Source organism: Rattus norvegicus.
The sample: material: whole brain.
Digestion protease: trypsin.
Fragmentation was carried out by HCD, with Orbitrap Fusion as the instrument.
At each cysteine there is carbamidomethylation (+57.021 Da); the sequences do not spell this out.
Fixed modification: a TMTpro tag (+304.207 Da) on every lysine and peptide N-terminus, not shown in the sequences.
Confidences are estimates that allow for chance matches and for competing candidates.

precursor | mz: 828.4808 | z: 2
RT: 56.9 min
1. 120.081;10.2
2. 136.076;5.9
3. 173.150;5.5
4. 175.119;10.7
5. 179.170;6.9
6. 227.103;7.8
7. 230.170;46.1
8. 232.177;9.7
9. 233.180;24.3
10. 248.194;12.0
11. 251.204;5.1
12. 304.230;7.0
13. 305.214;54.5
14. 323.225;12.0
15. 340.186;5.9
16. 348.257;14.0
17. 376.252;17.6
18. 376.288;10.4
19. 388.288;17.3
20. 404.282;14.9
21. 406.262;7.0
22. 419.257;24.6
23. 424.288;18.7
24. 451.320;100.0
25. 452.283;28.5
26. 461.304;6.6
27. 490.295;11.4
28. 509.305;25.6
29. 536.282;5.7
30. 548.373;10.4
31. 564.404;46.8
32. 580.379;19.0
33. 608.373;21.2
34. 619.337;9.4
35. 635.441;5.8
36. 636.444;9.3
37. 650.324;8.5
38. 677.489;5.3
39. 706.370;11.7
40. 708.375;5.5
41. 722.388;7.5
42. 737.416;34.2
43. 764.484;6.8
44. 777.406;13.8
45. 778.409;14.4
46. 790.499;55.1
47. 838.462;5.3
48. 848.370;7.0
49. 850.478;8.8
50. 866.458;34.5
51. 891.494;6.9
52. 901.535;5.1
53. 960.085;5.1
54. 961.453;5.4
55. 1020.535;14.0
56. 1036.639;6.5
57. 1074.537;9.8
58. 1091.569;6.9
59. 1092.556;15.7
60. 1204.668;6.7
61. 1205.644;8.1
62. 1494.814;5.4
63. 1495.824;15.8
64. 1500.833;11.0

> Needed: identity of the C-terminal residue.
The residue is lysine (K).

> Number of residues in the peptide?
The peptide is 9 residues long.

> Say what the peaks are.
451.320 [y1 +K], 564.404 [y2 +L], 790.499 [y4 +PE], 1204.668 [y8], 452.283 [b1 +F], 509.305 [b2 +G], 608.373 [b3 +V], 737.416 [b4 +E], 866.458 [b5 +E], 1092.556 [b7 +PE], 1205.644 [b8 +L], 901.535 [y5-18], 1074.537 [b7-18], 424.288 [a1], 580.379 [a3], 838.462 [a5], 227.103 [internal EP], 340.186 [internal PEL], 120.081 [imm. F], 305.214 [tag ion]

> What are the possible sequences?
FGVEEPELK, probability 99%